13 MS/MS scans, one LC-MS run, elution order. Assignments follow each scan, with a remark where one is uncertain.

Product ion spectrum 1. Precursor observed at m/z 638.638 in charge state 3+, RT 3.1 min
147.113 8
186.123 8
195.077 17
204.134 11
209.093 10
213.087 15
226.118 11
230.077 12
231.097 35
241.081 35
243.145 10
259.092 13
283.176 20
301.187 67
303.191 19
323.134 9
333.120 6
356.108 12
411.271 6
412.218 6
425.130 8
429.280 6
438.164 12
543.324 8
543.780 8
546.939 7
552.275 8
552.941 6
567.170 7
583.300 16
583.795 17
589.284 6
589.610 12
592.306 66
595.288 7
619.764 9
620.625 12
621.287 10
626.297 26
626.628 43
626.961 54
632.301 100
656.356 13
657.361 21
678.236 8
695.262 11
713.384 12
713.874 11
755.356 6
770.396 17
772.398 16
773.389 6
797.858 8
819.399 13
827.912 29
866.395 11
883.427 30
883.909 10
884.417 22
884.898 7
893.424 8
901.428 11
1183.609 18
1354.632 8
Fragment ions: y1 (147.113), y2 (204.134), y3 (301.187), y4 (429.280), y5 (543.324), y6 (657.361), y7 (772.398), y8 (901.428), y10++ (543.780), y11 (1183.609), y11++ (592.306), y12++ (656.356), y13++ (713.384), y14++ (770.396), y15++ (827.912), y15+++ (552.275), y16+++ (595.288), b2 (259.092), b16++ (883.909), y2-H2O (186.123), y3-H2O (283.176), y4-H2O (411.271), y7-NH3 (755.356), y8-H2O (883.427), y8-NH3 (884.417), y11-H2O++ (583.300), y11-NH3++ (583.795), y15-NH3++ (819.399), b2-H2O (241.081), b3-H2O (356.108), b11-H2O++ (619.764), b14-H2O++ (797.858), a2 (231.097), p-H2O+++ (632.301), int. DN (230.077), int. NK (243.145), int. PGKE (412.218)
Possible identities:
* EEDNNKPGKEDNNKPGK via the M+1 peak: 0.99
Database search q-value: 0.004; Observed mass: 1912.892 Da (M+1 peak); Residues the ladder does not order: G8-K9

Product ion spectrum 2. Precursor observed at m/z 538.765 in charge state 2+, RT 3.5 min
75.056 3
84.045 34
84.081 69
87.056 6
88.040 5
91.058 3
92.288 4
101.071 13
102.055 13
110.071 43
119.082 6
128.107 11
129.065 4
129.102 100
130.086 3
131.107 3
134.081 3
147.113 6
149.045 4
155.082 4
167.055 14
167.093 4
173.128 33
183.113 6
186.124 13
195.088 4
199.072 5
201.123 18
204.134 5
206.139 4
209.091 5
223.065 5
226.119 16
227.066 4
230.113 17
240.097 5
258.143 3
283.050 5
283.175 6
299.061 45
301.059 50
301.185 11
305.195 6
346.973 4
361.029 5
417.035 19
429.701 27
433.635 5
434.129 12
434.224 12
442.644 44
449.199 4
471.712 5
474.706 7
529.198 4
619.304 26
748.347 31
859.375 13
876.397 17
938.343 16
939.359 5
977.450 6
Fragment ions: y1 (147.113), y4 (434.224), y6 (619.304), y7 (748.347), y8 (876.397), y9 (977.450), b2 (201.123), y1-H2O (129.102), y1-NH3 (130.086), y2-H2O (258.143), y8-NH3 (859.375), y8-H2O++ (429.701), b2-H2O (183.113), a2 (173.128), a3 (301.185), imm. E-H2O (84.045), imm. K-NH3 (84.081), imm. Q (101.071), imm. E (102.055)
Possible identities:
* VTQEGQTGEK: 0.99
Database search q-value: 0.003; Observed mass: 1075.515 Da; Residues the ladder does not order: G5-Q6, T7-E9

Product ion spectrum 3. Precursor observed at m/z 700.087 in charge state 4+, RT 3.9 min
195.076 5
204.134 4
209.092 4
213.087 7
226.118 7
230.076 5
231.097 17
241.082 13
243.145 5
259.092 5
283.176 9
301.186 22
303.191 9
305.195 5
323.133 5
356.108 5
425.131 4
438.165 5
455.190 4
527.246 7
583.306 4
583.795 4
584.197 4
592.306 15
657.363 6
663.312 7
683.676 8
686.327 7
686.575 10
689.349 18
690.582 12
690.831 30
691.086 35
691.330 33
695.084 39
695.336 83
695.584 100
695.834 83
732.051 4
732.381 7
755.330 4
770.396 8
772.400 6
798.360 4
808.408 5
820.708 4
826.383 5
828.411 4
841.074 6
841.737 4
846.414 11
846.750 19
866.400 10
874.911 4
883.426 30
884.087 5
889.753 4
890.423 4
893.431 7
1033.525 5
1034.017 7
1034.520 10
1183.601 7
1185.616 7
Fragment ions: y2 (204.134), y3 (301.186), y6 (657.363), y7 (772.400), y11 (1183.601), y11++ (592.306), y14++ (770.396), y19++ (1033.525), y19+++ (689.349), y20+++ (732.051), y23+++ (846.414), b2 (259.092), y3-H2O (283.176), y8-H2O (883.426), y11-H2O++ (583.306), y11-NH3++ (583.795), b2-H2O (241.082), b3-H2O (356.108), b5-H2O (584.197), b14-NH3++ (798.360), a2 (231.097), p-H2O++++ (695.084), p-NH3++++ (695.336), int. PGKED (527.246), p-NH3++++ M+1 (695.584), p-NH3++++ M+2 (695.834), y20+++ M+1 (732.381), y23+++ M+1 (846.750)
Possible identities:
* EEDNNKPGKEDNNKPGKEDNNKPGK via the M+2 peak: 0.90
Observed mass: 2796.319 Da (M+2 peak); Residues the ladder does not order: D3-N5, P7-D11, N12-K14, P15-E18, N20-K22, G24-K25

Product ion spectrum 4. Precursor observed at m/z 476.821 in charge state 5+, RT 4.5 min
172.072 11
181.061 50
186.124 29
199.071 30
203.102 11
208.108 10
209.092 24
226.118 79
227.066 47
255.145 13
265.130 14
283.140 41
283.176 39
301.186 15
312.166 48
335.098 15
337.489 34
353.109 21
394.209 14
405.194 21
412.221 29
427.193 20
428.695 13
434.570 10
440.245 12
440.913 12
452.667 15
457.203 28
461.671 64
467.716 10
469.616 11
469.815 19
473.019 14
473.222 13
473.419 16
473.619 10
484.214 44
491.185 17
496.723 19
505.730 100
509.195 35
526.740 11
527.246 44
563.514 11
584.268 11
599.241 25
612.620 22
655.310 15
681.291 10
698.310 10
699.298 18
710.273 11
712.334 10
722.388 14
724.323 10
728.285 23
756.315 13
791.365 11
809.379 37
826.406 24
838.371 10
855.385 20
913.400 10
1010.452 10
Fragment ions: y2 (255.145), y3 (312.166), y4 (427.193), y5 (484.214), y6 (599.241), y7 (728.285), y8++ (428.695), y9 (913.400), y9++ (457.203), y10 (1010.452), y10++ (505.730), y10+++ (337.489), y13++ (655.310), y18+++ (612.620), y21+++ (712.334), b7 (698.310), b8 (826.406), y7-H2O (710.273), y8-H2O (838.371), y10-H2O++ (496.723), b2-H2O (227.066), b8-NH3 (809.379), b8-NH3++ (405.194), b10-H2O++ (526.740), p-H2O^5 (473.019), int. GN (172.072), int. GK (186.124), int. KPG (283.176), int. PGKE (412.221), int. PGKED (527.246), int. PGKEDG (584.268), p-H2O^5 M+1 (473.222), p-H2O^5 M+2 (473.419), p-H2O^5 M+3 (473.619)
Possible identities:
* EDGNKPGKEDGNKPGKEDGN[+0.9840]GVH via the M+1 peak: 0.75
* EDGN[+0.9840]KPGKEDGNKPGKEDGN[+0.9840]GVH: 0.10
Either deamidation, or the instrument picked a heavier isotope.
Observed mass: 2379.069 Da (M+1 peak)

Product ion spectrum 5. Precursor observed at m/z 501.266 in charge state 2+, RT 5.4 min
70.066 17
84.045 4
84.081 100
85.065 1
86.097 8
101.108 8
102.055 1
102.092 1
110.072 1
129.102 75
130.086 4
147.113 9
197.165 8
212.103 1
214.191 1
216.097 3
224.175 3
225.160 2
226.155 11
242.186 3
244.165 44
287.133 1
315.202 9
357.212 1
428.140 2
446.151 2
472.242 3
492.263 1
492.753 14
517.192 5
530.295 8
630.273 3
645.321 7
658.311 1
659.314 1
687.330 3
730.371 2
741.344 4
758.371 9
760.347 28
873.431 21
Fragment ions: y1 (147.113), y2 (244.165), y3 (315.202), y5 (530.295), y6 (645.321), y7 (760.347), y8 (873.431), b2 (242.186), b3 (357.212), b4 (472.242), b6 (687.330), b7 (758.371), y1-H2O (129.102), y1-NH3 (130.086), y2-H2O (226.155), b2-H2O (224.175), b2-NH3 (225.160), b7-NH3 (741.344), a1 (101.108), a2 (214.191), a7 (730.371), p-H2O++ (492.263), p-NH3++ (492.753), int. SQ (216.097), int. SQA (287.133), int. N[+0.9840]DSQ (446.151), imm. P (70.066), imm. Q-NH3 (84.045), imm. K-NH3 (84.081), imm. L/I (86.097)
Possible identities:
* KLN[+0.9840]DSQAPK: 0.99
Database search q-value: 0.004; Observed mass: 1000.517 Da; Residues the ladder does not order: S5-Q6

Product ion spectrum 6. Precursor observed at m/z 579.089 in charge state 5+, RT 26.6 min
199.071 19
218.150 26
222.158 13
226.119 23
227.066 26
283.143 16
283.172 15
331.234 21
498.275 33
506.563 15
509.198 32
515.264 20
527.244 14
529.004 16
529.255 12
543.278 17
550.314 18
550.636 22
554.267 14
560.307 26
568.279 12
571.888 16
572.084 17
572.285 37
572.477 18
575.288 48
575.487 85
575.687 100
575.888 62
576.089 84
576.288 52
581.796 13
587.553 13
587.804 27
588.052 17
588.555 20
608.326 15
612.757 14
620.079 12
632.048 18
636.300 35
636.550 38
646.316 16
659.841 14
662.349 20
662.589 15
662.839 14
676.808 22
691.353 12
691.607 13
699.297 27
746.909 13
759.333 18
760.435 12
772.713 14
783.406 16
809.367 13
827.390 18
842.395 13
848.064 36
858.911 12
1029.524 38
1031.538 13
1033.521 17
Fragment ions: y2 (218.150), y3 (331.234), y5 (560.307), y10 (1029.524), y10++ (515.264), y14++ (746.909), y14+++ (498.275), b7 (699.297), b8 (827.390), y5-NH3 (543.278), b2-H2O (227.066), b12-H2O++ (612.757), b15-H2O++ (759.333), p-H2O^5 (575.288), p-NH3^5 (575.487), int. PGKED (527.244), p-NH3^5 M+1 (575.687), p-NH3^5 M+2 (575.888), p-NH3^5 M+3 (576.089)
Possible identities:
* EDGN[+0.9840]KPGKEDGNGVHVVKPGDTVNDIAK via the M+1 peak: 0.55
* EDGNKPGKEDGN[+0.9840]GVHVVKPGDTVNDIAK via the M+1 peak: 0.20
* EDGN[+0.9840]KPGKEDGN[+0.9840]GVHVVKPGDTVNDIAK: 0.10
Either deamidation, or the instrument picked a heavier isotope.
Observed mass: 2890.409 Da (M+1 peak)

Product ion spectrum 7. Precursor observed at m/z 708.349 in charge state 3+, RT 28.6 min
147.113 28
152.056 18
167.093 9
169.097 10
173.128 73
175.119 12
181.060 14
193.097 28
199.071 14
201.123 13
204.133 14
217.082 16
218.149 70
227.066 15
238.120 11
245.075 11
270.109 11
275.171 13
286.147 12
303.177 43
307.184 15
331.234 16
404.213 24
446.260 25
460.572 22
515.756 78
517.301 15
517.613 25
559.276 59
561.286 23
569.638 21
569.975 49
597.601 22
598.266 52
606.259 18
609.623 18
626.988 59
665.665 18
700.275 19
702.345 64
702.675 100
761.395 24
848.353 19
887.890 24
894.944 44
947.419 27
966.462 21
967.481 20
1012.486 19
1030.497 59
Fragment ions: y1 (147.113), y2 (218.149), y3 (331.234), y4 (446.260), y5 (561.286), y7 (761.395), y10 (1030.497), y10++ (515.756), y18+++ (626.988), b2 (245.075), y2-NH3 (201.123), y10-H2O (1012.486), b2-H2O (227.066), b8-H2O (848.353), b9-H2O (947.419), b17-H2O++ (887.890), a2 (217.082), p-H2O+++ (702.345), p-NH3+++ (702.675), int. PGD (270.109)
Possible identities:
* EDDNGVHVVKPGDTVN[+0.9840]DIAK: 0.90
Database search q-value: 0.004; Observed mass: 2122.025 Da; Residues the ladder does not order: E1-D2, D3-K10, P11-D13, T14-V15

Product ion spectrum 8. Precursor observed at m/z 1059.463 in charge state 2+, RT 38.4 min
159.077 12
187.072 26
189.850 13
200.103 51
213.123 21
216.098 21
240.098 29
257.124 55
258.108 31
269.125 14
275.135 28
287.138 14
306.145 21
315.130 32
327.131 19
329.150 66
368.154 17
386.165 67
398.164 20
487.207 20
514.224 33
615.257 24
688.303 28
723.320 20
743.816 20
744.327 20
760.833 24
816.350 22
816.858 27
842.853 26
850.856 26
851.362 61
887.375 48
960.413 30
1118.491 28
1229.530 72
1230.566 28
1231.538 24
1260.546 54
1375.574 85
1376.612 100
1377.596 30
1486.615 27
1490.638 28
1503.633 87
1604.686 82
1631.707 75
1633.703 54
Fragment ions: y6 (744.327), y10 (1229.530), y11 (1376.612), y12 (1490.638), y13 (1604.686), b2 (187.072), b3 (258.108), b4 (386.165), b5 (514.224), b3-H2O (240.098), b4-H2O (368.154), b11-NH3++ (615.257), a2 (159.077), int. SAF (306.145), int. DAQ (315.130)
Possible identities:
* ADAQQNNFNKDQQSAFYE: 0.90
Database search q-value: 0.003; Observed mass: 2116.911 Da; Peptide ends: one end was not made by the enzyme; Residues the ladder does not order: A1-D2, N9-Q12, Q13-E18

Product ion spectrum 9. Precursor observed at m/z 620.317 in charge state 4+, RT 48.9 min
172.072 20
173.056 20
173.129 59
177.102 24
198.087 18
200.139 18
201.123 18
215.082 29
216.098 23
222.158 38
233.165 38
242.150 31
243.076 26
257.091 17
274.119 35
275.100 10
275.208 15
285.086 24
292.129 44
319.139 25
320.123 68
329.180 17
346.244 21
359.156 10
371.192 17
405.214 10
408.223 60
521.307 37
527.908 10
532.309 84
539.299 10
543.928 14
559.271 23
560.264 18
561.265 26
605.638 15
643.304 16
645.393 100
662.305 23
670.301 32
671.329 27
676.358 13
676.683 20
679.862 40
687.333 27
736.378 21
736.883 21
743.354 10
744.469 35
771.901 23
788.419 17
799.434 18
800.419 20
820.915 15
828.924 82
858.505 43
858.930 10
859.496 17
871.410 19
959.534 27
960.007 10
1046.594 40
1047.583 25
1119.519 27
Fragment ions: y2 (275.208), y3 (346.244), y5 (532.309), y6 (645.393), y7 (744.469), y8 (858.505), y9 (959.534), y10 (1046.594), y13++ (679.862), y16++ (858.930), b2 (173.056), b3 (320.123), b5 (561.265), b10 (1119.519), b10++ (560.264), b12-H2O++ (643.304), a3 (292.129), int. IQS (329.180), int. KDD (359.156), int. LGEA (371.192)
Possible identities:
* N[+0.9840]GFIQSLKDDPSQSTNVLGEAKK via the M+1 peak: 0.85
Observed mass: 2477.239 Da (M+1 peak); Residues the ladder does not order: N1-G2, I4-Q5, S6-L7, K8-D10, P11-Q13, G19-E20

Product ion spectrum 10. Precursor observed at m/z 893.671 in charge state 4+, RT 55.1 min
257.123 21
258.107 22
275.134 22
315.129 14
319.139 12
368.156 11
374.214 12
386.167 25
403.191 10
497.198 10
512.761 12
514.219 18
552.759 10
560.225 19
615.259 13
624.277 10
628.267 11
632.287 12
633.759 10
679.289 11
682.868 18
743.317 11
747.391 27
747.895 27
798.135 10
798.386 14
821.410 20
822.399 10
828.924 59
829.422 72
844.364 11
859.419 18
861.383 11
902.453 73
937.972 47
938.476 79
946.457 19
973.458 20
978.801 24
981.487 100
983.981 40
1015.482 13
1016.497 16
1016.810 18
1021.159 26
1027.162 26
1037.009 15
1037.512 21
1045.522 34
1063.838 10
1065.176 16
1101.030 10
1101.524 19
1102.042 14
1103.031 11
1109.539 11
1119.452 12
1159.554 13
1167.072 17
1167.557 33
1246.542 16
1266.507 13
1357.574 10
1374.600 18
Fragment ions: b3 (258.107), b4 (386.167), b5 (514.219), b6 (628.267), b11 (1246.542), b12 (1374.600), y15-H2O++ (946.457), b4-H2O (368.156), b5-NH3 (497.198), b11-NH3++ (615.259), b12-NH3 (1357.574), b12-NH3++ (679.289), b13-NH3++ (743.317), int. DAQ (315.129)
Possible identities:
* ADAQQNNFNKDQQSAFYEILNMPNLNEEQR via the M+2 peak: 0.55
Observed mass: 3570.655 Da (M+2 peak)

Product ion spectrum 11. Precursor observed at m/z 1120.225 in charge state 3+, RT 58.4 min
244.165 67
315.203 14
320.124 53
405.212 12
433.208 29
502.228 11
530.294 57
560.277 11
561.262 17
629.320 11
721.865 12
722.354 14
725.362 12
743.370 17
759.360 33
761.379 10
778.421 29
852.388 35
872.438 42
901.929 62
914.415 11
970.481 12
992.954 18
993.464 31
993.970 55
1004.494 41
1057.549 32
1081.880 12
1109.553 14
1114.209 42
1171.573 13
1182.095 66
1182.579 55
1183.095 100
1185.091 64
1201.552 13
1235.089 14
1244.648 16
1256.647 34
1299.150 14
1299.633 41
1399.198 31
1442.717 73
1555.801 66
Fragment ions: y2 (244.165), y3 (315.203), y5 (530.294), y7 (759.360), y8 (872.438), y23++ (1235.089), y24++ (1299.150), y26++ (1399.198), b3 (320.124), b4 (433.208), b5 (561.262), b7 (761.379), b9 (1004.494), b10++ (560.277), b7-H2O (743.370), a4 (405.212), p-NH3+++ (1114.209)
Possible identities:
* N[+0.9840]GFIQSLKDDPSQSNNLLGEAQKLNDSQAPK via the M+1 peak: 0.90
Observed mass: 3357.653 Da (M+1 peak); Residues the ladder does not order: N1-F3, S6-L7, P11-K23, N25-D26, S27-Q28, P30-K31

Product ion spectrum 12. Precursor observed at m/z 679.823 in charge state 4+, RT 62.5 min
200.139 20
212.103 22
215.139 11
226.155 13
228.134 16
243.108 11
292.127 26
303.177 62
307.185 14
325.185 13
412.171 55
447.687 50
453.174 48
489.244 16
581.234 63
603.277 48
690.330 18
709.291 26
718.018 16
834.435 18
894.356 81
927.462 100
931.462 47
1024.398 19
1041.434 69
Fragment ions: y2 (303.177), y4 (489.244), y5 (603.277), y8 (927.462), b4 (453.174), b5 (581.234), b6 (709.291), b7++ (412.171), b8 (894.356), b8++ (447.687), b9 (1041.434), b9-NH3 (1024.398), int. QV-CO (200.139), int. PN (212.103), int. QV (228.134), int. QN (243.108), int. YQ (292.127), int. PNL (325.185)
Possible identities:
* HDEAQQNAFYQVLNMPNLNADQR: 0.90
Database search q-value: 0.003; Observed mass: 2715.263 Da; Peptide ends: one end was not made by the enzyme; Residues the ladder does not order: H1-A4, Y10-M15, P16-L18, A20-D21, Q22-R23

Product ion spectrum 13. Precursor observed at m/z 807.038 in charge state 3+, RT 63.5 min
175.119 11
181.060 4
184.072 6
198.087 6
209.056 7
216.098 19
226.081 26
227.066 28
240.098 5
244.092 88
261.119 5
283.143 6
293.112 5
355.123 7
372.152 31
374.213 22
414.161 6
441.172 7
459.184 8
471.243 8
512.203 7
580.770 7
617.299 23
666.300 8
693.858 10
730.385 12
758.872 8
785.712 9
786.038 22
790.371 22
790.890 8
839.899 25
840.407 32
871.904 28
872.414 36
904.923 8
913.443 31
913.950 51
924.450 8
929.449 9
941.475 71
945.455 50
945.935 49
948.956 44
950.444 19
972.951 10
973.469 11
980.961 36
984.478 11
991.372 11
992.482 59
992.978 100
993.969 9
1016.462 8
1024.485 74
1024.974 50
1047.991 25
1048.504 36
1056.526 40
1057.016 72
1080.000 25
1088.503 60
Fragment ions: y1 (175.119), y3 (374.213), y5 (617.299), y6 (730.385), y8 (941.475), y8++ (471.243), y9 (1088.503), y13++ (790.371), y14++ (871.904), y15++ (945.455), y16++ (980.961), y17++ (1024.485), b2 (244.092), b3 (372.152), b4 (459.184), b8 (991.372), y8-NH3 (924.450), y15-CH4SO++ (913.443), y16-CH4SO++ (948.956), y17-CH4SO++ (992.482), y18-NH3++ (1080.000), b2-H2O (226.081), b2-NH3 (227.066), b3-NH3 (355.123), b4-H2O (441.172), b5-H2O (512.203), a2 (216.098), y15-CH4SO++ M+1 (913.950), y17-CH4SO++ M+1 (992.978)
Possible identities:
* DQQSAFYEILNM[+15.9949]PNLNEAQR with a sodium ion in place of a proton (+21.982 Da) (unlocalised): 0.90
Observed mass: 2418.092 Da

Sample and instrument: Upf1 or IgG immunoprecipitation, on-bead then in-solution trypsin digestion, 18O/16O labelling (Upf1 heavy, IgG light), mixing, SCX StageTip; nanoLC C18 60-min gradient, Q Exactive positive mode, Top-12 DDA. The sample: organism: Rattus norvegicus; strain: PC12; material: cells; treatment: none (naive); extract: immunoprecipitate, on-bead tryptic digest; mixed pair: Upf1 IP (heavy 18O) and IgG control IP (light 16O). Digestion: trypsin. For these measurements the instrument was Q Exactive and fragmentation was done by HCD.